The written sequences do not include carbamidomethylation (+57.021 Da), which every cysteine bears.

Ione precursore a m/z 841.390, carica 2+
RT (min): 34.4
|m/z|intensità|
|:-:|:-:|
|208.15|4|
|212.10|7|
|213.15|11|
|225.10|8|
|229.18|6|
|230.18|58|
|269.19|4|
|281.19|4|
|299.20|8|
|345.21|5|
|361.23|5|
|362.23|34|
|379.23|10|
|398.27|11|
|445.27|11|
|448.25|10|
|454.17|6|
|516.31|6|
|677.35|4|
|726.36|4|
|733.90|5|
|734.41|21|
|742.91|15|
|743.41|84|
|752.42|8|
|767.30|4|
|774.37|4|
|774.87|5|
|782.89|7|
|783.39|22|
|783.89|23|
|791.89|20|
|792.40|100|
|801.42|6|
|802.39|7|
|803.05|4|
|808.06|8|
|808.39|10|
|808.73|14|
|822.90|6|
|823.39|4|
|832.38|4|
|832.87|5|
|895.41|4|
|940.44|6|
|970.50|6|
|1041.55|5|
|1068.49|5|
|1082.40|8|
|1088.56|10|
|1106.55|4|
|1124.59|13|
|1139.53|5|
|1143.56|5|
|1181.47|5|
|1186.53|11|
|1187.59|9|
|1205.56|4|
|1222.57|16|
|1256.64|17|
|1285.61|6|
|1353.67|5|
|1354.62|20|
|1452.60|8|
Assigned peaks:
792.40 p-H3PO4 2+
230.18 b2
362.23 y3
1354.62 y12-H3PO4
1222.57 b11-H3PO4
1186.53 y10
445.27 y4-H3PO4
213.15 b2-NH3
398.27 b4-H3PO4
1088.56 y10-H3PO4
299.20 b3-H3PO4
1452.60 y12
212.10 int(PN)
516.31 y5-H3PO4
1285.61 y11
940.44 b8
1068.49 b9
1041.55 b10-H3PO4
345.21 y3-NH3
832.87 p-NH3 2+
1139.53 b10
832.38 p-H2O 2+
Candidate sequences:
#1 K(+4.03)PS(+79.97)VSEEVQAT(+79.97)PNK(+4.03) (strong)
Elemental formula: C64H102[2H]8N18O30P2
Calculated monoisotopic mass: 1680.7613 Da
Bond coverage: 7 of 13
Order not fixed by the main ion series: K1-P2, S5-V8, P12-K14

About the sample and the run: In terms of species, the sample is from Homo sapiens. The sample: strain: Jurkat (CD22BBz CAR clone) co-incubated with NALM6; material: cells; time: 15 min co-incubation; extract: phosphopeptides (TiO2 and Fe-NTA enrichment); fraction: high pH fraction 6. Protein cleavage by trypsin. Tandem mass spectra were obtained on Q Exactive HF-X by means of HCD fragmentation.